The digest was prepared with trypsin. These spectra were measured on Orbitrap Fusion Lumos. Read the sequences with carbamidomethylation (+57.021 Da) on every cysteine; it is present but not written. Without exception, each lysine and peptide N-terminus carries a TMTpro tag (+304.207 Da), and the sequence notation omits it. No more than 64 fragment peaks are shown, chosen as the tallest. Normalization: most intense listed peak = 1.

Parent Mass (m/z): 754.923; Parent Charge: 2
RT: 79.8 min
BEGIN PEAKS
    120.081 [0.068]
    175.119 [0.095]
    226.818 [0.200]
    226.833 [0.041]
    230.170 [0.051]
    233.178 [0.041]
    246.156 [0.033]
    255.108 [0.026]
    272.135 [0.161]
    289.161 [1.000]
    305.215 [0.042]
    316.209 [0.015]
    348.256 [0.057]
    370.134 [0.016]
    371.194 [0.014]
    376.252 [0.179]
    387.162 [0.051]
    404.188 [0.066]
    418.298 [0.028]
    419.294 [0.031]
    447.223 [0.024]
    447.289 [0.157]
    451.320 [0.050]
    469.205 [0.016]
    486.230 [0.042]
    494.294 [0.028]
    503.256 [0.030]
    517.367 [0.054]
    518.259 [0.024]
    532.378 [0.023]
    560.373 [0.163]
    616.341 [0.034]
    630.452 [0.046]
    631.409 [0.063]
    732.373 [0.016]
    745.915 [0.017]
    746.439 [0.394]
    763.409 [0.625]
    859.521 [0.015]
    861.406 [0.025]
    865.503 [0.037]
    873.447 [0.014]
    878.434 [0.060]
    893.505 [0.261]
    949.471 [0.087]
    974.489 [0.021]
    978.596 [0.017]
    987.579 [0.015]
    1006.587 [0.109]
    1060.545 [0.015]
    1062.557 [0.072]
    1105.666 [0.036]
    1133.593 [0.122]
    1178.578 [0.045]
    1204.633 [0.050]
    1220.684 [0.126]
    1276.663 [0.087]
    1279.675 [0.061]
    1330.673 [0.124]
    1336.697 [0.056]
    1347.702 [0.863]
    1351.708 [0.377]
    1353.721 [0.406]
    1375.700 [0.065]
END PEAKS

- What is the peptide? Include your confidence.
  AALADFIVDNR
Assignment confidence: 99%

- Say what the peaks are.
  immonium F (120.081) | y1 (175.119) | y2-NH3 (272.135) | y2 (289.161) | cleaved tag (305.215) | a1 (348.256) | internal-ALAD (371.194) | b1 (376.252) | y3-NH3 (387.162) | y3 (404.188) | a2 (419.294) | internal-LADF (447.223) | b2 (447.289) | y4-NH3 (486.230) | y4 (503.256) | a3 (532.378) | b3 (560.373) | y5 (616.341) | b4 (631.409) | prec-H2O++ (745.915) | b5 (746.439) | y6 (763.409) | y7-NH3 (861.406) | a6 (865.503) | y7 (878.434) | b6 (893.505) | y8 (949.471) | a7 (978.596) | b7 (1006.587) | y9 (1062.557) | b8 (1105.666) | y10 (1133.593) | b9 (1220.684)

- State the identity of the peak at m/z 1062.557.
  It is y9 at m/z 1062.557: the last 9 residues (LADFIVDNR), charge 1+.